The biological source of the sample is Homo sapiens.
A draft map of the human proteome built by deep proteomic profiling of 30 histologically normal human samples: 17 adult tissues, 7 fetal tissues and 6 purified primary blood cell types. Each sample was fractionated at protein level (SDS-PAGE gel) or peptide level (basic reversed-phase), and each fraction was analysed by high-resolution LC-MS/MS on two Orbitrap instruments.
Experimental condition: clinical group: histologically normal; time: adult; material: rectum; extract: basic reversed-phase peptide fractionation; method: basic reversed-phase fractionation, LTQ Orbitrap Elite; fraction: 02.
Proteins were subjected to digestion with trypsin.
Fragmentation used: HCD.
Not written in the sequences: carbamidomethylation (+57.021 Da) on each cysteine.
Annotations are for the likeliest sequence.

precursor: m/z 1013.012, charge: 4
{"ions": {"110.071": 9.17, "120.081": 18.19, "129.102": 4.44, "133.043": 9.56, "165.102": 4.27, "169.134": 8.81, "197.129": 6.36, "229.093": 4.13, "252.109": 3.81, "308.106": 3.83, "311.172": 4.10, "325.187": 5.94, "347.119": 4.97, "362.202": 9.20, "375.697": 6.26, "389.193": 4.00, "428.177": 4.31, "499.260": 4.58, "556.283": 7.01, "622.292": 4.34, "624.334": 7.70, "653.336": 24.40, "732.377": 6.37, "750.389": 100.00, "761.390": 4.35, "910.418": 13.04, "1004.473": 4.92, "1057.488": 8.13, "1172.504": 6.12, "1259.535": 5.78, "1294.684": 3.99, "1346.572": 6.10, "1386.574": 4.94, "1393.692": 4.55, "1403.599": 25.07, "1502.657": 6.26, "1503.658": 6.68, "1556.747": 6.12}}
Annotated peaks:
| m/z | ion |
|---|---|
| 110.07 | H immonium |
| 120.08 | F immonium |
| 129.10 | y1-H2O+ |
| 133.04 | C(cam) immonium |
| 169.13 | a2+ |
| 197.13 | b2+ |
| 229.09 | internal NN |
| 252.11 | internal HN |
| 308.11 | internal FC |
| 311.17 | b4+ |
| 325.19 | internal PGGL |
| 347.12 | internal GSSD |
| 362.20 | y3+ |
| 375.70 | y7++ |
| 389.19 | internal PPGH |
| 499.26 | y4+ |
| 556.28 | y5+ |
| 624.33 | b7+ |
| 653.34 | y6+ |
| 732.38 | y7-H2O+ |
| 750.39 | y7+ |
| 761.39 | b8+ |
| 910.42 | y8+ |
| 1057.49 | y9+ |
| 1172.50 | y10+ |
| 1259.54 | y11+ |
| 1346.57 | y12+ |
| 1386.57 | y13-NH3+ |
| 1403.60 | y13+ |
| 1502.66 | y14+ |
| 1503.66 | y14+ isotope |
Candidate: VPGGLAEHKYIQVVYLHNNNISVVGSSDFCPPGHNTK at M+1 (moderate, 80%)